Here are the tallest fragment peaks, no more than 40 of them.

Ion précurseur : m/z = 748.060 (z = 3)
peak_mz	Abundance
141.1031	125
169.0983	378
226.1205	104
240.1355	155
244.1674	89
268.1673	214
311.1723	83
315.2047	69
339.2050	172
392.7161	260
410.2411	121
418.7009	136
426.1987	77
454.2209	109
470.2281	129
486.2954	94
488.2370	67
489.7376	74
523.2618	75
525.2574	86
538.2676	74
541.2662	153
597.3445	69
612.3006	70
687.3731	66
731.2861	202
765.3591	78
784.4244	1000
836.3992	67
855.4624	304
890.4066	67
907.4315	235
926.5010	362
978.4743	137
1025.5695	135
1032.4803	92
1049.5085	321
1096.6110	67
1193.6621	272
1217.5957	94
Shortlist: {"AAPQAENGPAAAPAVAAPAATEAPK": 0.98}
Modifications: none
Molecular formula: C97H156N28O33
Calculated mass: 2241.1390 Da
Explained intensity: 83%
Bonds covered: 13 of 24
Residues the ladder does not order: A1-P3, Q4-P9, A19-E22, P24-K25
Fragment matches:
m/z 244.1674: y2
m/z 315.2047: y3
m/z 687.3731: y7
m/z 784.4244: y8
m/z 392.7161: y8^2
m/z 855.4624: y9
m/z 926.5010: y10
m/z 1025.5695: y11
m/z 1096.6110: y12
m/z 1193.6621: y13
m/z 240.1355: b3
m/z 836.3992: b9
m/z 907.4315: b10
m/z 978.4743: b11
m/z 1049.5085: b12
m/z 1217.5957: b14
m/z 890.4066: b10-NH3
m/z 1032.4803: b12-NH3
m/z 141.1031: int AP-CO
m/z 169.0983: int AP
m/z 226.1205: int PQ
m/z 268.1673: int PAV
m/z 311.1723: int PAAA
m/z 339.2050: int APAV
m/z 410.2411: int PAVAA
m/z 426.1987: int PQAE
m/z 470.2281: int PAATE
m/z 541.2662: int PAATEA

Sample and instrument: The specimen is from Homo sapiens. Fragmentation = HCD.